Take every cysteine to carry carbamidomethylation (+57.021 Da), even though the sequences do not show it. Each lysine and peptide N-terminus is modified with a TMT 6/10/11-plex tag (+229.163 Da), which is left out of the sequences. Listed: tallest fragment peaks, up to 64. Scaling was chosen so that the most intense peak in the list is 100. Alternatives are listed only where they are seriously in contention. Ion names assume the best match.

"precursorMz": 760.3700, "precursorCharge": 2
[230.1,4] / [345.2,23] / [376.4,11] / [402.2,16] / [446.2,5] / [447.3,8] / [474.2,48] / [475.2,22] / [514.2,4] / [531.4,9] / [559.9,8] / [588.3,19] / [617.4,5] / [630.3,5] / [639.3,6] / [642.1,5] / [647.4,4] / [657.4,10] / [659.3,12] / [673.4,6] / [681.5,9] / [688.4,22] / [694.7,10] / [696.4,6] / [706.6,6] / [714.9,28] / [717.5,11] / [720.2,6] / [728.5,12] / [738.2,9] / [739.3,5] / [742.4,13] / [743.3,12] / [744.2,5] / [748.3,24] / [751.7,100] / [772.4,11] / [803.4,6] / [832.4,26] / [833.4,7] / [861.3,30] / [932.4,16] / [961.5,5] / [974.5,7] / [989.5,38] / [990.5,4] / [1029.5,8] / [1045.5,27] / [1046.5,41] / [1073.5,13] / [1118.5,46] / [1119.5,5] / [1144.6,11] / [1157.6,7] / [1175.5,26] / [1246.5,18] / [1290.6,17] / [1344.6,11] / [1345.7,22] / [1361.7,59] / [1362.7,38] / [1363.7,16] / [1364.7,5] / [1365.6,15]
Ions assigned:
b1	345.2
y3	402.2
a2	446.2
b2	474.2
y4-17	514.2
y4	531.4
b3	588.3
y5	659.3
a4	720.2
b4	748.3
precursor-18^2+	751.7
y6	772.4
b5	861.3
y7	932.4
a6	961.5
b6	989.5
b6 13C	990.5
y8-17	1029.5
y8	1046.5
b7	1118.5
b7 13C	1119.5
y9-18	1157.6
y9	1175.5
b8	1246.5
b9	1345.7
Peptide matches:
1) DENCLQEQVR [confident]
Mods: only the fixed ones
Molecular formula: C58[13C]4H103N18[15N]O23S
Mass error: -3.0 ppm
Explained intensity: 52%
Species: Rattus norvegicus
Observed mass: 1518.725 Da
Peptide ends: one end was not made by the enzyme
Residues whose order the peaks leave open: none

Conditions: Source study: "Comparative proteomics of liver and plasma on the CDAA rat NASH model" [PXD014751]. Taxon: Rattus norvegicus. Experimental condition: strain: Han Wistar (RjHan:WI); time: 12 weeks on diet; diet: CDAA and CSAA animals mixed in one TMT plex. Digestion: trypsin. Instrument and fragmentation method: Orbitrap Fusion Lumos, CID. Fragment tolerance: 0.5 m/z.